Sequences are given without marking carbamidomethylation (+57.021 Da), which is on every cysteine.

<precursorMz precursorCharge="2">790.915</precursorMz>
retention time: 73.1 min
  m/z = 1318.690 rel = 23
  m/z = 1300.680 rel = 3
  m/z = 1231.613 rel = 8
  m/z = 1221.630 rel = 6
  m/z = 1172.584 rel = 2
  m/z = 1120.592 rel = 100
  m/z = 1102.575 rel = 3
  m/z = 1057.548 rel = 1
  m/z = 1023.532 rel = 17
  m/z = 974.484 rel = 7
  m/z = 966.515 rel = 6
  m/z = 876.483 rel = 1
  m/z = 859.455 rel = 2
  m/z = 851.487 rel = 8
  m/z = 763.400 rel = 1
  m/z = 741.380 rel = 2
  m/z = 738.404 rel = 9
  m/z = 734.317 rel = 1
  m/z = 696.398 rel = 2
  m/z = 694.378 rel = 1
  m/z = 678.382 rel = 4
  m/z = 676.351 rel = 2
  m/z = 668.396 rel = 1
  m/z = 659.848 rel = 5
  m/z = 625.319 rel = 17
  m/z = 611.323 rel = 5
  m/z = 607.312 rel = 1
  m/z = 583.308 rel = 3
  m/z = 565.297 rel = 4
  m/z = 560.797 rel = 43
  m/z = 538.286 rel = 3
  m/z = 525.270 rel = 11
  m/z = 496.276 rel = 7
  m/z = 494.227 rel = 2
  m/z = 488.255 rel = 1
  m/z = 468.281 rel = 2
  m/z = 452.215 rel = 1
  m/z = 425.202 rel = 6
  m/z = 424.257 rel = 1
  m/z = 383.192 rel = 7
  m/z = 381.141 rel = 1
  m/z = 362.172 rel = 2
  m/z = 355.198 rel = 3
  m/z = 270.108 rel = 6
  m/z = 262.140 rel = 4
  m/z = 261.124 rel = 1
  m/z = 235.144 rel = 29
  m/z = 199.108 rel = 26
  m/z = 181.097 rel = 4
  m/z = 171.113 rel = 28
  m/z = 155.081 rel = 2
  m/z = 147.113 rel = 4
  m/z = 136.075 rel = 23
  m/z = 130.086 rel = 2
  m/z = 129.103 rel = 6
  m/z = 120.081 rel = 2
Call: VYPTPGDLISIYDK [99%]
Modifications: none; Elemental formula: C74H113N15O23; Calculated monoisotopic mass: 1579.8134 Da; Matched intensity: 87%; Bonds covered: 13 of 13; From protein: Mitochondrial import receptor subunit TOM20 (SMACR_04758, A0A8S9A7P4); Location: 120-133; Taxon: Sordaria macrospora; Neutral mass: 1579.815 Da; Order taken from the database: none
Peak labels:
y1-H2O	129.103
y1-NH3	130.086
Imm-Y	136.075
y1	147.113
internal PG	155.081
internal PT-CO	171.113
internal PT-H2O	181.097
internal PT	199.108
a2	235.144
internal YP	261.124
y2	262.140
internal PGD	270.108
internal YPT	362.172
internal PGDL	383.192
y3	425.202
internal PGDLI	496.276
y4	538.286
y10²⁺	560.797
internal PGDLIS	583.308
y5-H2O	607.312
y11²⁺	611.323
y5	625.319
y12²⁺	659.848
y6	738.404
y13²⁺	741.380
y7	851.487
y8	966.515
y9	1023.532
y10-H2O	1102.575
y10	1120.592
y11	1221.630
y12-H2O	1300.680
y12	1318.690

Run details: This one is from Sordaria macrospora. The sample: strain: R19027 (wild type); genotype: wild type; genome: PRJNA391581; material: mycelium; time: 7 days; medium: BMM liquid medium; method: trypsin digestion, pH 8. Protease: trypsin.